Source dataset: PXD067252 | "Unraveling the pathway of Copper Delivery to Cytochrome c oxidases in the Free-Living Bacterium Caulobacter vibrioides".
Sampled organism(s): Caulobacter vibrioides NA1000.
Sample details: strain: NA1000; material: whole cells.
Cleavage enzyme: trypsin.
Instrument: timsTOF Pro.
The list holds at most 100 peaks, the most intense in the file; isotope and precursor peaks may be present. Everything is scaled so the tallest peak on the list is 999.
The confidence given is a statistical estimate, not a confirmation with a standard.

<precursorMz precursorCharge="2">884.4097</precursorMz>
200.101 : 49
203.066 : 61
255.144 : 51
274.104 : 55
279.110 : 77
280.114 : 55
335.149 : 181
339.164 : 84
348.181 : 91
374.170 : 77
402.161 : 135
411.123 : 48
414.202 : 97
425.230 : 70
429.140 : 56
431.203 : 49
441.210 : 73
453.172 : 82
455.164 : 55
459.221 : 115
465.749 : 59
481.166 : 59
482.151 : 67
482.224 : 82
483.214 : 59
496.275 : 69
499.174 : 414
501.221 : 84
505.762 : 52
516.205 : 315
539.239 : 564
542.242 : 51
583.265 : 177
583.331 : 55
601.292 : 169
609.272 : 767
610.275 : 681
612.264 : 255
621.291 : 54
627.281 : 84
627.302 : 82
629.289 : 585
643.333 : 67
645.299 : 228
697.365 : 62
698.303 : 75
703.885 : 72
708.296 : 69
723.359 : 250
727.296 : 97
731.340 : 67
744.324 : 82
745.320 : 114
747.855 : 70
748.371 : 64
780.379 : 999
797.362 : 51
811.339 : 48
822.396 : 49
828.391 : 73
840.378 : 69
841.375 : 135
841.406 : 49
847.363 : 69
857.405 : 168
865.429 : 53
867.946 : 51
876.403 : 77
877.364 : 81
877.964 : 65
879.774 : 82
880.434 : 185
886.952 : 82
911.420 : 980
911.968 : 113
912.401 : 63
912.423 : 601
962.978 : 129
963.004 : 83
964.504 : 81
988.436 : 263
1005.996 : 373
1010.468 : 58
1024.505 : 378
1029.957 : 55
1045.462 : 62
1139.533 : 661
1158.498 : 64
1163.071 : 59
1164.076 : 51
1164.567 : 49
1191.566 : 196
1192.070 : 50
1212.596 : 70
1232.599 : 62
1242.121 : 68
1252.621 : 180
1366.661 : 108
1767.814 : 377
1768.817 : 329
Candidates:
#1 SDAQNIDLMGLAGFC(+57.02)R, probability 0.99
Elemental formula: C73H118N22O25S2; Backbone bonds with an ion: 12 of 15; From protein: SMc04008-like domain-containing protein (CCNA_01566, A0A0H3C8A5); Taxon: Caulobacter vibrioides; Neutral mass: 1766.805 Da; Residues whose order the peaks leave open: S1-D2, L11-A12, C15-R16
Labelled peaks:
b2	203.07
b3	274.10
y2	335.15
a4	374.17
b4	402.16
y3	482.22
b5-NH3	499.17
b5	516.21
y4	539.24
a6	601.29
b6-NH3	612.26
b6	629.29
y6	723.36
b7-NH3	727.30
b7	744.32
y13++	747.86
y7	780.38
b8-NH3	840.38
b8	857.41
y8	911.42
y8 isotope	912.42
b9	988.44
y9	1024.51
b10	1045.46
y10	1139.53
y11	1252.62
y12	1366.66
parent	1767.81
parent isotope	1768.82